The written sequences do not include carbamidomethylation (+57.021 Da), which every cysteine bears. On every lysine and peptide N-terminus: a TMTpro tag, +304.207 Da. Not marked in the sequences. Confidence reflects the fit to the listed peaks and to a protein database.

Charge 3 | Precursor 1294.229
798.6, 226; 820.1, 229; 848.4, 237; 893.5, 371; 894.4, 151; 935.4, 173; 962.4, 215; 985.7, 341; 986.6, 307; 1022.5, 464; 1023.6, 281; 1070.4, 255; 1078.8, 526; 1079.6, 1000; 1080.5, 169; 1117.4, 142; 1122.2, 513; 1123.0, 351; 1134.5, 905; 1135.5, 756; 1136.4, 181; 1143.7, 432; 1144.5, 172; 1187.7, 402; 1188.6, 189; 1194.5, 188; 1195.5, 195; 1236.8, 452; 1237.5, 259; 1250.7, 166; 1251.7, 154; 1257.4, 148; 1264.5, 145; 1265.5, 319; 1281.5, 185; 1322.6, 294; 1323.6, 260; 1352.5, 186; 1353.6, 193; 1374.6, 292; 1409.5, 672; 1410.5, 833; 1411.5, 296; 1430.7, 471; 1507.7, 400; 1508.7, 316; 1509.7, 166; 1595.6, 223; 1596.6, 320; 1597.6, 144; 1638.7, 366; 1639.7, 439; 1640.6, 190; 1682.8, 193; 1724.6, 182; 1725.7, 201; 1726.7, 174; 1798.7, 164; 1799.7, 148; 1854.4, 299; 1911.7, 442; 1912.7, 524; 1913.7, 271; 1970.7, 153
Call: NVEM[+15.9949]VEGDQGQMCINMEWGAFGDNGCLDDIR 0.99
Modified residues: oxidation on M4; Elemental formula: C153[13C]7H247N43[15N]2O57S5; Monoisotopic mass: 3879.6592 Da; Matched intensity: 61%; Backbone bonds with an ion: 16 of 30; Stretches of unproven order: N1-V5, G7-D8, G10-Q11, N15-M16, G22-D23, G25-R31
Marked peaks: 848.4 [y(7)+], 962.4 [y(8)+ +N], 1134.5 [y(10)+ +GD], 1281.5 [y(11)+ +F], 1352.5 [y(12)+ +A], 1409.5 [y(13)+ +G], 1595.6 [y(14)+ +W], 798.6 [y(14)++], 1724.6 [y(15)+ +E], 985.7 [y(17)++ +NM], 1122.2 [y(19)++ +CI], 1187.7 [y(20)++ +M], 893.5 [b(5)+], 1022.5 [b(6)+ +E], 1194.5 [b(8)+ +GD], 1322.6 [b(9)+ +Q], 1507.7 [b(11)+ +GQ], 1638.7 [b(12)+ +M], 1798.7 [b(13)+ +C], 1911.7 [b(14)+ +I], 1078.8 [b(16)++ +NM], 1143.7 [b(17)++ +E], 1236.8 [b(18)++ +W], 1265.5 [b(19)++ +G], 1117.4 [y(10)-NH3+], 1264.5 [y(11)-NH3+], 894.4 [b(5)+ M+1], 1023.6 [b(6)+ M+1], 1135.5 [y(10)+ M+1], 1323.6 [b(9)+ M+1], 1353.6 [y(12)+ M+1], 1508.7 [b(11)+ M+1], 1639.7 [b(12)+ M+1], 1725.7 [y(15)+ M+1], 1799.7 [b(13)+ M+1], 1912.7 [b(14)+ M+1]

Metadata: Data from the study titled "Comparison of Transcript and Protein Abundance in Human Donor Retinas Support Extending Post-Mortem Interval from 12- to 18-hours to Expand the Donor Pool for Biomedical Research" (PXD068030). The sample was taken from Homo sapiens. The sample: material: retina (macular punch inferior to fovea); mixed in multiplex: post-mortem interval 12 h and 18 h, 7 donors; fraction: high pH fraction 21% acetonitrile. enzyme=trypsin. Acquired on Orbitrap Eclipse with CID. Fragment m/z values are accurate only to about 0.5.